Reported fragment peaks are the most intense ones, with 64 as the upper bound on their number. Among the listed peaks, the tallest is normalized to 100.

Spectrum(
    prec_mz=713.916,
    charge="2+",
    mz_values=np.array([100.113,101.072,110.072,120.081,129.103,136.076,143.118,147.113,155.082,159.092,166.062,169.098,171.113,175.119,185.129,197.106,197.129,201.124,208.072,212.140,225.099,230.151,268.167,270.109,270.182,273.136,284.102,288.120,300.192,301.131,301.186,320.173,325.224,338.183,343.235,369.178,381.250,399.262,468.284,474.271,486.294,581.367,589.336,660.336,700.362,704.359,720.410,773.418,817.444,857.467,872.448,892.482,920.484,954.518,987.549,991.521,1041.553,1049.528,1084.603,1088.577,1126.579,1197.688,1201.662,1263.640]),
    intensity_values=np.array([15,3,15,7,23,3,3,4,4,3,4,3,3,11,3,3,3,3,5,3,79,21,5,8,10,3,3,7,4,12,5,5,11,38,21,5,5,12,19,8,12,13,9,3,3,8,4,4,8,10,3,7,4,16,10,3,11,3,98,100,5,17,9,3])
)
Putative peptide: TKLPGLLDTEAIR - 99%
Modifications: none; Calculated monoisotopic mass: 1425.8191 Da; Backbone bonds with an ion: 7 of 12; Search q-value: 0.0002; Source protein: cysteine desulfurase (csd, A0ABY3Z8R4); Protein positions: 2-14; Precursor neutral mass: 1425.817 Da
Peak labels: {"175.119": "y1", "589.336": "y5", "704.359": "y6", "817.444": "y7", "987.549": "y9", "1084.603": "y10", "1197.688": "y11", "230.151": "b2", "343.235": "b3", "212.140": "b2-H2O", "325.224": "b3-H2O", "268.167": "int. LPG", "381.250": "int. LPGL"}

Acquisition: Organism(s): Streptomyces rimosus subsp. rimosus. Sample details: material: cells. The enzyme used for digestion was trypsin. The mass spectrometer was Q Exactive HF. Charge deconvolution was applied to those fragments whose charge was readable.